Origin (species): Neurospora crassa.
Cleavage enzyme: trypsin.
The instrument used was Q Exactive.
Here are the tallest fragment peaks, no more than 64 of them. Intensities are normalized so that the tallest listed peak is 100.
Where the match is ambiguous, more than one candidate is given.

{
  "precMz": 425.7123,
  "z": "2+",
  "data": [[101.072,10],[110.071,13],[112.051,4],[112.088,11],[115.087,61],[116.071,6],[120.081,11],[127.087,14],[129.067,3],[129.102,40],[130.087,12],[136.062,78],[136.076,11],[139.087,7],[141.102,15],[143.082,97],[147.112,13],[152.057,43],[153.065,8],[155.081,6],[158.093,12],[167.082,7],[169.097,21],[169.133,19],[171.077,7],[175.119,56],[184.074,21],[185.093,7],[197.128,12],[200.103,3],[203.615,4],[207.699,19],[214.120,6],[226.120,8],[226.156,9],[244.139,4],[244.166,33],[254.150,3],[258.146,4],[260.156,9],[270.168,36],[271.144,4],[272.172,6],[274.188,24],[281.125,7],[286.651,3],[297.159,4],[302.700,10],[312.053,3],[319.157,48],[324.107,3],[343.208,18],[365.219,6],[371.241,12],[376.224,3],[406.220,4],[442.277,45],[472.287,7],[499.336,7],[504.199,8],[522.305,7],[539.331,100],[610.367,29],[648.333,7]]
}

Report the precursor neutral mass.
With 1.00728 as the proton mass, (m/z − 1.00728) × 2 = 849.410 Da.

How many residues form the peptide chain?
Residue count: 8.

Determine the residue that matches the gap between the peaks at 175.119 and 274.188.
The observed gap, 99.069, agrees with the residue mass of valine (V), 99.068.

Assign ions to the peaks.
175.119 -> y1 +R, 274.188 -> y2 +V, 319.157 -> y5++ +PVS[+79.9663], 143.082 -> b2 +AA, 214.120 -> b3 +A, 158.093 -> y1-NH3, 343.208 -> y3-H3PO4, 442.277 -> y4-H3PO4, 539.331 -> y5-H3PO4, 270.168 -> y5-H3PO4++, 610.367 -> y6-H3PO4, 115.087 -> a2, 141.102 -> internal AP-CO, 169.097 -> internal AP, 169.133 -> internal PV-CO, 197.128 -> internal PV, 112.088 -> immonium R-NH3

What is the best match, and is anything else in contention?
1. AAAPVS[+79.9663]VR (99%)

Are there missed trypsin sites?
No missed cleavages.